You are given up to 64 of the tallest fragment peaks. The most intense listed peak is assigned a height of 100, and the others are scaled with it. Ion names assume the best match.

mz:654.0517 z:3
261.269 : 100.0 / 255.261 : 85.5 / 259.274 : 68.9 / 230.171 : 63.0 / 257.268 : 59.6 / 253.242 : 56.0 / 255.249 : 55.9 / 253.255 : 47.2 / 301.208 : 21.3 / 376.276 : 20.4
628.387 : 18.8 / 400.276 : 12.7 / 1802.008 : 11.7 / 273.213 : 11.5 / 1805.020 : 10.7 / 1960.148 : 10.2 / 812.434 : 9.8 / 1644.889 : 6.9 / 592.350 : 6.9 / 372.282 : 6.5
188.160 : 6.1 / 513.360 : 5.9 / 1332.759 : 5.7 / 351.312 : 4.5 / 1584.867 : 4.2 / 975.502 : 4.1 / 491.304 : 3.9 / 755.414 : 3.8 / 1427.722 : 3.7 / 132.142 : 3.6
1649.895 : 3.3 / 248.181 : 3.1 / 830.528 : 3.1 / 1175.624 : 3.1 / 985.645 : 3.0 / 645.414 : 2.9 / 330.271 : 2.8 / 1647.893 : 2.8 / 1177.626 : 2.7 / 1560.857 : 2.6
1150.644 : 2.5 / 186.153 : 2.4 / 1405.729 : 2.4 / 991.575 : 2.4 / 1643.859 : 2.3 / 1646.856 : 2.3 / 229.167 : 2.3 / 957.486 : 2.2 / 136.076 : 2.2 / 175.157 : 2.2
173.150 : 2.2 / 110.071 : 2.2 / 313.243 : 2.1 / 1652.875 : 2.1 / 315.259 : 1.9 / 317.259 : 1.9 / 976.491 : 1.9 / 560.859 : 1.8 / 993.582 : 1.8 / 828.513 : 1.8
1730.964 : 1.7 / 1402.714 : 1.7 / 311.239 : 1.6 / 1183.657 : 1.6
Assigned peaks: 376.28 is y1 +K(tmt), 491.30 is y2 +D, 592.35 is y3 +T, 755.41 is y4 +Y, 812.43 is y5 +G, 975.50 is y6 +Y, 1332.76 is y7 +K(tmt), 1560.86 is y9 +LD, 301.21 is b1 +(tmt)-A, 400.28 is b2 +V, 513.36 is b3 +L, 628.39 is b4 +D, 985.65 is b5 +K(tmt), 1584.87 is b10, 957.49 is y6-H2O, 273.21 is a1, 372.28 is a2, 1960.15 is prec, 136.08 is imm. Y, 230.17 is tag ion
Peptide call: (tmt)-AVLDK(tmt)YGYTDK(tmt)
P(correct): 0.99
Runners-up: n/a
Error: +2.4 ppm
Share of listed intensity explained: 27%
Bonds covered: 10 of 10
Protein's organism: Mytilus galloprovincialis
Neutral mass: 1959.133 Da
Stretches of unproven order: none

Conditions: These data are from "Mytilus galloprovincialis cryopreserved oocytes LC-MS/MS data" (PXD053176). Organism(s): Mytilus galloprovincialis. Sample details: material: oocytes; multiplexed conditions: seawater control, DMSO 1.5 M, ethylene glycol 1.5 M, each cryoprotectant with flash freezing or monitored slow freezing; fraction: 6. Peptides were generated by digestion with trypsin. The spectra were recorded on LTQ Orbitrap Elite.